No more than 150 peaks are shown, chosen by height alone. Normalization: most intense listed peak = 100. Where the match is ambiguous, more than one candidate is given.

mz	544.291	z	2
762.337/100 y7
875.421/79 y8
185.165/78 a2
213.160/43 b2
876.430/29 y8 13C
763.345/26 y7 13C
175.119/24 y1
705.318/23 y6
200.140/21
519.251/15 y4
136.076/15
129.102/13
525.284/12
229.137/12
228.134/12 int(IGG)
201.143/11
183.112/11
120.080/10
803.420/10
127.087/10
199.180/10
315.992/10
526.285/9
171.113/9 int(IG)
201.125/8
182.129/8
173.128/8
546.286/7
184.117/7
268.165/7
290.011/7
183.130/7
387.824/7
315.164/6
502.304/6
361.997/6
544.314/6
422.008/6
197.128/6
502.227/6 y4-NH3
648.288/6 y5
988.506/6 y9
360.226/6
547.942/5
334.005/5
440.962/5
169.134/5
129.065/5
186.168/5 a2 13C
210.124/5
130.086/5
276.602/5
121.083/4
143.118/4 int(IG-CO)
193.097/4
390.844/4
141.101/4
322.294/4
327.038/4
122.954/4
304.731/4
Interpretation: VLIGGEQSER (secure, 99%)
Formula: C45H78N14O17
Monoisotopic mass: 1086.5669 Da
Backbone bonds with an ion: 7 of 9
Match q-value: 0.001
Organism: Salpingoeca rosetta
Order not shown by the fragments: Q7-E9

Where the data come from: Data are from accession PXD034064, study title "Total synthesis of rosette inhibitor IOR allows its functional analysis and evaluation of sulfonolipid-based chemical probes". Enzyme: trypsin.